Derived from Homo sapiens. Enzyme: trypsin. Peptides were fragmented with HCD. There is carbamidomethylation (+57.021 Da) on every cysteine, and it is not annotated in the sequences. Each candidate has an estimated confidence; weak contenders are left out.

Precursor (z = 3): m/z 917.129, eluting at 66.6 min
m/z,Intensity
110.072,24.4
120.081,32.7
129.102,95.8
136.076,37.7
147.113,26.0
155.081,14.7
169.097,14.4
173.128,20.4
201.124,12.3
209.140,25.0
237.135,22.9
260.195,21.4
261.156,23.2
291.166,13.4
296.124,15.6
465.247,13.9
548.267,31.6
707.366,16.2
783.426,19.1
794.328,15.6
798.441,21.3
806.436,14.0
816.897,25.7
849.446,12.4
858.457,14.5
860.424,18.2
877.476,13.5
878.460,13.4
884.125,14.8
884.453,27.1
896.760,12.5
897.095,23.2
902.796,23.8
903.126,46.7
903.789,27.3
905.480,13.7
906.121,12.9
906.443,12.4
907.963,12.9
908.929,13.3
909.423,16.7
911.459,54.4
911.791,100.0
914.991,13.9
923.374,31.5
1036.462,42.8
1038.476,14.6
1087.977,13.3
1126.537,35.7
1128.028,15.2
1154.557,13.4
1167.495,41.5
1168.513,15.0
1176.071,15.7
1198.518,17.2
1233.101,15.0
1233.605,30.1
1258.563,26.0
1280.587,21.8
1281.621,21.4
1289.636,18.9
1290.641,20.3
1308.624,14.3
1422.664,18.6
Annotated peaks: 147.113 -> y1; 261.156 -> y2; 548.267 -> y5; 794.328 -> y7; 923.374 -> y8; 1036.462 -> y9; 1167.495 -> y10; 1280.587 -> y11; 1126.537 -> y19^2; 1176.071 -> y20^2; 1233.101 -> y21^2; 1289.636 -> y22^2; 129.102 -> y1-18; 783.426 -> b13-17^2; 905.480 -> b15-17^2; 911.459 -> precursor-17^3; 911.791 -> precursor-17^3+i; 1233.605 -> y21^2+i
Shortlist:
1. [Carbamyl]-KLNVTEQEKIDKLMIEMDGTENK (near certain)
Mods: carbamylation on the N-terminus; Bond coverage: 12 of 22; Protein's organism: Homo sapiens; Measured neutral mass: 2748.365 Da; Residues the ladder does not order: T5-K12, M17-D18, G19-E21